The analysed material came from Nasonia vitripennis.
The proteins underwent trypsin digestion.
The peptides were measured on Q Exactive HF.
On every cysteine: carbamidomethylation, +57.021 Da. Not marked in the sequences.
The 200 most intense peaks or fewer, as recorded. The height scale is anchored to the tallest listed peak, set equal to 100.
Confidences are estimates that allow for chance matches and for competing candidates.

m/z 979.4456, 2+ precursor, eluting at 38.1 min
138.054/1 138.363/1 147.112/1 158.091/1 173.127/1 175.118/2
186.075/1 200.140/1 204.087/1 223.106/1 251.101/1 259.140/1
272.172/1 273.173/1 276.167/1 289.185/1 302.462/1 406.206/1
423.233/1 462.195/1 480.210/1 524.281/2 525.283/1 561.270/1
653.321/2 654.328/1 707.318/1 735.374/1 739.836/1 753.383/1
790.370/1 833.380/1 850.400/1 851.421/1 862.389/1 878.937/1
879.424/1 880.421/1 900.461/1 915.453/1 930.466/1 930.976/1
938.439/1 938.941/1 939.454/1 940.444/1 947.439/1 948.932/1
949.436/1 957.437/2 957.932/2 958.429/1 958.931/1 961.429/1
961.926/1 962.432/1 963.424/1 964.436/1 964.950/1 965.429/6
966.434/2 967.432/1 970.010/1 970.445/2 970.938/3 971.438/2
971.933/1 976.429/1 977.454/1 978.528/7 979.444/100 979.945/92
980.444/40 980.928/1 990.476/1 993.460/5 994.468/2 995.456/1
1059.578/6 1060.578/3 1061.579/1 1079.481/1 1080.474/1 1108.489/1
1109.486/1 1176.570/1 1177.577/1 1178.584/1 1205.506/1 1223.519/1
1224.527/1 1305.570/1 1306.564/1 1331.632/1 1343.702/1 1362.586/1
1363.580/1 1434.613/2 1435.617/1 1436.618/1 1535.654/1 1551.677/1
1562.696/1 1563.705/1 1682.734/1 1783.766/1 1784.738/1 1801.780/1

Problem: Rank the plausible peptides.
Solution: SYQTVRDDNPEETFTR, 99%

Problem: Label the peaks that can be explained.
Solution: 175.12 y1, 276.17 y2, 423.23 y3, 524.28 y4, 653.32 y5, 879.42 y7, 993.46 y8, 1108.49 y9, 1223.52 y10, 739.84 y12++, 790.37 y13++, 251.10 b2, 480.21 b4, 735.37 b6, 850.40 b7, 965.43 b8, 1079.48 b9, 1305.57 b11, 1434.61 b12, 1535.65 b13, 1682.73 b14, 1783.77 b15, 158.09 y1-NH3, 259.14 y2-NH3, 406.21 y3-NH3, 862.39 y7-NH3, 976.43 y8-NH3, 1205.51 y10-H2O, 1362.59 y11-NH3, 1562.70 y13-NH3, 462.20 b4-H2O, 561.27 b5-H2O, 833.38 b7-NH3, 223.11 a2, 970.45 p-H2O++, 970.94 p-NH3++, 979.44 p++, 525.28 y4 isotope, 654.33 y5 isotope, 880.42 y7 isotope, 966.43 b8 isotope, 967.43 b8 2nd isotope, 971.44 p-NH3++ isotope, 971.93 p-NH3++ 2nd isotope, 979.95 p++ isotope, 980.44 p++ 2nd isotope, 994.47 y8 isotope, 1109.49 y9 isotope, 1224.53 y10 isotope, 1306.56 b11 isotope, 1363.58 y11-NH3 isotope, 1435.62 b12 isotope, 1436.62 b12 2nd isotope, 1563.71 y13-NH3 isotope

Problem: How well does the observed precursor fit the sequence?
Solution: Against the calculated m/z of 979.4480, the error is -2.4 ppm.

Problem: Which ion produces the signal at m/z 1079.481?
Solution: mz=1079.481; ion=b9; description=the first 9 residues (SYQTVRDDN), charge 1+

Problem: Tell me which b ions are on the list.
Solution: b2, b4, b6, b7, b8, b9, b11, b12, b13, b14 and b15.

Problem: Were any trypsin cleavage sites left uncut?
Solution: 1, namely after R6.